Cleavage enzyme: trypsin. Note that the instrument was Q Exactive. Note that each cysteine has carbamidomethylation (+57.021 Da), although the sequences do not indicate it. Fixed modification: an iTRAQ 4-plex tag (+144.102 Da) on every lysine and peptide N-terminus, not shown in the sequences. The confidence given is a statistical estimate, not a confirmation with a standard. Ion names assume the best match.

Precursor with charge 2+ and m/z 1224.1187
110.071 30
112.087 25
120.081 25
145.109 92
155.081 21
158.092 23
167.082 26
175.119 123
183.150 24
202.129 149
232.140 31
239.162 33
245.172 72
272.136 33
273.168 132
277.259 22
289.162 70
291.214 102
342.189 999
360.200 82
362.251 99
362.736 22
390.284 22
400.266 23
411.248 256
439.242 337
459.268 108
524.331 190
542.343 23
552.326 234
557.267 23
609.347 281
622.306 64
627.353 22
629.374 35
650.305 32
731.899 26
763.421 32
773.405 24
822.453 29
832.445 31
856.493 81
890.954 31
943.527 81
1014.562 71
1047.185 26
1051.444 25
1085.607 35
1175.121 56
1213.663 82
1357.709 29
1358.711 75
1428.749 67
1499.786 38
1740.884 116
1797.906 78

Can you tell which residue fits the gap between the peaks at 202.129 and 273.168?
The residue mass of alanine (A) is 71.037, which matches the gap of 71.039.

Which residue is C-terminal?
R, that is, arginine.

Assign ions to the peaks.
{"y1": 175.119, "y2": 232.140, "y3": 289.162, "y5": 459.268, "y7": 629.374, "y10": 856.493, "y11": 943.527, "y12": 1014.562, "y13": 1085.607, "y15": 1213.663, "y17": 1357.709, "y18": 1428.749, "y19": 1499.786, "y22": 1740.884, "y23": 1797.906, "b1": 202.129, "b2": 273.168, "b5": 650.305, "y1-NH3": 158.092, "y3-NH3": 272.136, "y23-NH3(2+)": 890.954, "b3-H3PO4": 342.189, "b4-H3PO4": 439.242, "b5-H3PO4": 552.326, "b6-H3PO4": 609.347, "b8-H3PO4": 763.421, "a2": 245.172, "a5": 622.306, "precursor-H3PO4(2+)": 1175.121, "int(GP)": 155.081, "R-NH3 immonium": 112.087, "cleaved tag": 145.109}

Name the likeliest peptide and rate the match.
  GAS[+79.9663]PLGPGSAAGSGAAASGGLGLGLGGR (0.99)

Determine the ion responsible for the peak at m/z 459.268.
m/z 459.268 represents y5, namely the last 5 residues (GLGGR), charge 1+.

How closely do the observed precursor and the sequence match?
The calculated m/z is 1224.1117, so the error is +5.8 ppm.